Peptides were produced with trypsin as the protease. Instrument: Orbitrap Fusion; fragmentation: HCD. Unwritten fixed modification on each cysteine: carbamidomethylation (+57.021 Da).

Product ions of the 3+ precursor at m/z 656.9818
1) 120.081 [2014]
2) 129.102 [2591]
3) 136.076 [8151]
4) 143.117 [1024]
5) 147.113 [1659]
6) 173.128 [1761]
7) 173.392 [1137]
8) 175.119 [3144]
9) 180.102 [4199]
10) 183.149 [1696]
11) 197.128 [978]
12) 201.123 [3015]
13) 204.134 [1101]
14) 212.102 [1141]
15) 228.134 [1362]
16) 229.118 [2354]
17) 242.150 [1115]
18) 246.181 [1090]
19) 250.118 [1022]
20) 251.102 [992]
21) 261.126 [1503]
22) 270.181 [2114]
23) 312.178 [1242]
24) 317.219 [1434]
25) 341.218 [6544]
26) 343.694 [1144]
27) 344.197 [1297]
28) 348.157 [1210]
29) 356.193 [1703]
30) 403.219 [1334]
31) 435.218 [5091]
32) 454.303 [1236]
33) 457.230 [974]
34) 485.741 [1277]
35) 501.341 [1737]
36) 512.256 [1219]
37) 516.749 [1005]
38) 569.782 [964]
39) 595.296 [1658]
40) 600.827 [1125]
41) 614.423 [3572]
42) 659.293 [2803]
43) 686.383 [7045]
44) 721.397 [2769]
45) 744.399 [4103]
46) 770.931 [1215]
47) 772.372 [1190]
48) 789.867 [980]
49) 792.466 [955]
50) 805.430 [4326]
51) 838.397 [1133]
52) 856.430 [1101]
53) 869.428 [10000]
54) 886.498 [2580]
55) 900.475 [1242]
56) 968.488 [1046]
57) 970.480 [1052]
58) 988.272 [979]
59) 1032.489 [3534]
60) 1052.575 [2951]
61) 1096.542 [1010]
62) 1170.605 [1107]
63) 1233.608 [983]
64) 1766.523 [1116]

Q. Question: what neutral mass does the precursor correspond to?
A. 1967.924 Da, calculated as (m/z − 1.00728) × 3.

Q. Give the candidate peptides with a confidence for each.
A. AGLNYAM(ox)SLYPIM(ox)EAHR
Confidence in the match: 99%

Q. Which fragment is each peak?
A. 136.076 = immonium Y; 175.119 = y(1); 242.150 = b(3); 312.178 = y(2); 348.157 = int M(ox)SL; 356.193 = b(4); 403.219 = y(7)-CH4SO^2+; 435.218 = y(7)^2+; 512.256 = y(4); 516.749 = y(8)^2+; 595.296 = y(5)-CH4SO; 659.293 = y(5); 772.372 = y(6); 805.430 = y(7)-CH4SO; 869.428 = y(7); 968.488 = y(8)-CH4SO; 1032.489 = y(8)

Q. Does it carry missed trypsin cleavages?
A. No missed cleavages.

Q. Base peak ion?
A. The peak at m/z 869.428 is the ion y(7), which here means the last 7 residues (PIMEAHR), charge 1+.

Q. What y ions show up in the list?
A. y1, y2, y4, y5, y6, y7 and y8.

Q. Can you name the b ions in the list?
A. b3 and b4.